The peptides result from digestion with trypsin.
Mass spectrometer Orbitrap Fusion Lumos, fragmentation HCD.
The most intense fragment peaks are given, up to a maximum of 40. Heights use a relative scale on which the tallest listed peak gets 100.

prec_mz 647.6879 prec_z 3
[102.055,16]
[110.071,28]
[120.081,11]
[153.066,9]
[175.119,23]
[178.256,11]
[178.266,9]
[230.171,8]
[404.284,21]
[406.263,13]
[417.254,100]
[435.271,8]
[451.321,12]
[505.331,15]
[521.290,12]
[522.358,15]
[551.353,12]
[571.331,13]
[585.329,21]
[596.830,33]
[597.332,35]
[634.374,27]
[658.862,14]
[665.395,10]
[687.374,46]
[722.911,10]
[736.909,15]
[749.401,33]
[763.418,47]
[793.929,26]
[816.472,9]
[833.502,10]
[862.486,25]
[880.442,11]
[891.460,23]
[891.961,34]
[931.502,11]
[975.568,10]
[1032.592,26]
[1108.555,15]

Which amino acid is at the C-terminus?
Arginine (R)

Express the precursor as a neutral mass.
A neutral mass of 1940.042 Da follows from (m/z − 1.00728) × 3.

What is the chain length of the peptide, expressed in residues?
It has 13 residues.

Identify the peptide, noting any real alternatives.
1. [+304.2071]-SELDMLDIREIFR (99%)

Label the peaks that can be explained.
102.055 → immonium E
120.081 → immonium F
175.119 → y(1)
417.254 → y(6)++
435.271 → y(3)
521.290 → b(2)
596.830 → y(9)++
597.332 → y(9)++ isotope
634.374 → b(3)
749.401 → b(4)
816.472 → y(6)-NH3
833.502 → y(6)
880.442 → b(5)
931.502 → y(7)-NH3
1108.555 → b(7)

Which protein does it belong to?
Annexin A6 (Anxa6, P14824), residues 282 to 294; it is shared, with other genes numbering 1.